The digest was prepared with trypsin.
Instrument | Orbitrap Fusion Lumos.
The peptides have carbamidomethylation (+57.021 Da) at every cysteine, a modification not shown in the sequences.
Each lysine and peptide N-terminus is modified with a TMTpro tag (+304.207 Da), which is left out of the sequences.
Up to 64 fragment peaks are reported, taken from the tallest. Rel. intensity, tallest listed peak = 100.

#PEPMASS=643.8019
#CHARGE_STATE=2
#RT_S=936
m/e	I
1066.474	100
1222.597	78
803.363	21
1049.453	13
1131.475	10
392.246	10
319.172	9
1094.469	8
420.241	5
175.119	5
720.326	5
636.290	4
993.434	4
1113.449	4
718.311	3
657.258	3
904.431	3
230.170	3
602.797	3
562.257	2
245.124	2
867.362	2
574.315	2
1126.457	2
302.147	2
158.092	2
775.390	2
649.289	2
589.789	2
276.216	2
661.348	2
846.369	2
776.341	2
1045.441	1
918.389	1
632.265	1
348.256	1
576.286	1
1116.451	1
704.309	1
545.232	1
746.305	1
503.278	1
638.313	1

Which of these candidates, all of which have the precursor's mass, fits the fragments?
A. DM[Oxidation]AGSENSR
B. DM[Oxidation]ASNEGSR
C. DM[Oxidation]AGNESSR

(B)
Totals of matched b and y ions: 6 for A, 8 for B and 6 for C.

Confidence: 99%
Assigned peaks:
| m/z | ion |
|---|---|
| 803.36 | y8-CH4SO |
| 392.25 | a1 |
| 319.17 | y3 |
| 1094.47 | b8-H2O |
| 420.24 | b1 |
| 175.12 | y1 |
| 720.33 | y7 |
| 904.43 | b6-CH4SO |
| 562.26 | y5 |
| 245.12 | y2-NH3 |
| 867.36 | y8 |
| 574.32 | b3-CH4SO |
| 302.15 | y3-NH3 |
| 158.09 | y1-NH3 |
| 775.39 | b5-CH4SO |
| 649.29 | y6 |
| 661.35 | b4-CH4SO |
| 632.27 | y6-NH3 |
| 545.23 | y5-NH3 |
| 503.28 | b2-CH4SO |
| 638.31 | b3 |